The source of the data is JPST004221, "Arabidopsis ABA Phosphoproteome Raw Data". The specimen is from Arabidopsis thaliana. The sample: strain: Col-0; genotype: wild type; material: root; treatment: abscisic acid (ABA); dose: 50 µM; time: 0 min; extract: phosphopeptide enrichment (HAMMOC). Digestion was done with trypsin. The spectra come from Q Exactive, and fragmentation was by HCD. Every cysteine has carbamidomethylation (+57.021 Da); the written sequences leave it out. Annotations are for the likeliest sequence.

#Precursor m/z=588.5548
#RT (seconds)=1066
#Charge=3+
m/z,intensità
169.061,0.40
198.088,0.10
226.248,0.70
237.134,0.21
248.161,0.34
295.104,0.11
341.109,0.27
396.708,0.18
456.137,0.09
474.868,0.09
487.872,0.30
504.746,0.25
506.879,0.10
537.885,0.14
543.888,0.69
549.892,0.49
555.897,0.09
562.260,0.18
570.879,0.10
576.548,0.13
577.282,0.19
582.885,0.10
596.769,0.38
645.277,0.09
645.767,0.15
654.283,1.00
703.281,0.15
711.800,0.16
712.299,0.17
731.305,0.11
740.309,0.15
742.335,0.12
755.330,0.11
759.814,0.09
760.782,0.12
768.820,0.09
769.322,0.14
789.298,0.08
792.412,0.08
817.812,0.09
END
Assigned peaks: 248.161 is y(2); 577.282 is y(5); 792.412 is y(7); 396.708 is y(7)^2+; 504.746 is y(9)^2+; 562.260 is y(10)^2+; 645.767 is y(11)^2+; 703.281 is y(12)^2+; 760.782 is y(13)^2+; 789.298 is y(14)^2+; 817.812 is y(15)^2+; 596.769 is y(11)-H3PO4^2+; 654.283 is y(12)-H3PO4^2+; 711.800 is y(13)-H3PO4^2+; 740.309 is y(14)-H3PO4^2+; 768.820 is y(15)-H3PO4^2+; 169.061 is b(2)-H2O; 341.109 is b(4)-H2O; 456.137 is b(5)-H2O; 555.897 is precursor-H3PO4^3+; 582.885 is precursor-NH3^3+; 712.299 is y(13)-H3PO4^2+ iso1; 769.322 is y(15)-H3PO4^2+ iso1
Match: EGGDDS[Phospho]DSESKAEETK (very high, 98%)
Modified residues: phosphorylation on S6; Chemical formula: C64H103N18O38P; Calculated mass: 1762.6418 Da; Precursor error: +0.4 ppm; Backbone bonds with an ion: 10 of 15; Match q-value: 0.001; Peptide ends: one end was not made by the enzyme